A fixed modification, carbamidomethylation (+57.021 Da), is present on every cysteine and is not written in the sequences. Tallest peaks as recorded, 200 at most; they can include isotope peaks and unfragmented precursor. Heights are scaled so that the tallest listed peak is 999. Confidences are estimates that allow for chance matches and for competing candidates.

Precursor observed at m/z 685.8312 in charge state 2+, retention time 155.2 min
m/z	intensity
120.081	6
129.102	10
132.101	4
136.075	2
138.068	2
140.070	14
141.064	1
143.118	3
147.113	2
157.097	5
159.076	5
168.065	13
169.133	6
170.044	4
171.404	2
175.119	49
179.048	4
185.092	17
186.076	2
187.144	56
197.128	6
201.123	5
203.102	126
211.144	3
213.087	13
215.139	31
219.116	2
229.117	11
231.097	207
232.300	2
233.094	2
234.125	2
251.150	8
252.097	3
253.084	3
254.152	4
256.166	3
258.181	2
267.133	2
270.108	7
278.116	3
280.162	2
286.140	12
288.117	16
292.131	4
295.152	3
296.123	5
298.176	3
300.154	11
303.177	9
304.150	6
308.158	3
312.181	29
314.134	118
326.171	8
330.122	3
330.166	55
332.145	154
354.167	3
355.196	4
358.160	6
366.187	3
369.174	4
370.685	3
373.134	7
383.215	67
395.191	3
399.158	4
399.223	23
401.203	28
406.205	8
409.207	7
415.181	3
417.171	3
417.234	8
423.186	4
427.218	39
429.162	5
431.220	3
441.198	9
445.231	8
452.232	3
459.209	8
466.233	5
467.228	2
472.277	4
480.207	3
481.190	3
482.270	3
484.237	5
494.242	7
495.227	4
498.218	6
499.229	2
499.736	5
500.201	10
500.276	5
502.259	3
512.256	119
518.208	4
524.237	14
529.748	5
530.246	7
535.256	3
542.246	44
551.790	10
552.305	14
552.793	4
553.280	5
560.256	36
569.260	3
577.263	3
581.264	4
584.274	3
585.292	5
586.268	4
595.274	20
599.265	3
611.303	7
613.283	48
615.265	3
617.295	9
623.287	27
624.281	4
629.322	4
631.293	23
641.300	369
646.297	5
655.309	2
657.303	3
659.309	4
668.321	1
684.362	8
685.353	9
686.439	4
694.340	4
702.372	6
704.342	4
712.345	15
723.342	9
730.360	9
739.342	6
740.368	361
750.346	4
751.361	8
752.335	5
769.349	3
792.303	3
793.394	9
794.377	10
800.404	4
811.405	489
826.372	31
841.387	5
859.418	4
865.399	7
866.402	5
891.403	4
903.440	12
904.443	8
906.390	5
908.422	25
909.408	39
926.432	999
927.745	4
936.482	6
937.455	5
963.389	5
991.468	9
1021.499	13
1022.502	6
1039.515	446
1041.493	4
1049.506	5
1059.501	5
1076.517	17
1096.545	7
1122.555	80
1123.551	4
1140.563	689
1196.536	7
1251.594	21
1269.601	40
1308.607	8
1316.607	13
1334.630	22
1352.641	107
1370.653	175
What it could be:
  TETLDAVEEAHR, confident
Modified residues: none
Elemental formula: C56H91N17O23
Share of listed intensity explained: 86%
Bonds covered: 11 of 11
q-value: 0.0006
From protein: Enolase (eno, A0A2X0U5Q7)
Residues: 364-375
Taxon: Schaalia odontolytica
Termini: one end was not made by the enzyme
Stretches of unproven order: none
Ion assignments:
175.12: y1
187.14: internal-TL-CO
197.13: internal-TL-H2O
201.12: internal-LD-CO
203.10: a2
213.09: b2-H2O
215.14: internal-TL
229.12: internal-LD
231.10: b2
286.14: internal-DAV
295.15: y2-NH3
300.15: internal-LDA
304.15: a3
312.18: y2
314.13: b3-H2O
330.17: internal-TLD
332.15: b3
358.16: internal-VEE
366.19: y3-NH3
370.69: y6++
383.22: y3
399.22: internal-LDAV
401.20: internal-TLDA
406.21: y7++
415.18: internal-DAVE
417.23: a4
427.22: b4-H2O
445.23: b4
459.21: internal-ETLD
494.24: y4-H2O
495.23: y4-NH3
512.26: y4
542.25: b5-H2O
560.26: b5
613.28: b6-H2O
623.29: y5-H2O
631.29: b6
641.30: y5
712.35: b7-H2O
723.34: y6-NH3
730.36: b7
740.37: y6
793.39: y7-H2O
794.38: y7-NH3
811.41: y7
841.39: b8-H2O
908.42: y8-H2O
909.41: y8-NH3
926.43: y8
1021.50: y9-H2O
1022.50: y9-H2O M+1
1039.52: y9
1122.56: y10-H2O
1123.55: y10-H2O M+1
1140.56: y10
1196.54: b11
1251.59: y11-H2O
1269.60: y11
1370.65: precursor

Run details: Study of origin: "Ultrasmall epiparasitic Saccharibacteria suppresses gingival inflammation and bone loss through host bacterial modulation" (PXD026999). Species of origin: Schaalia odontolytica. Digestion: trypsin. Measured on Orbitrap Fusion.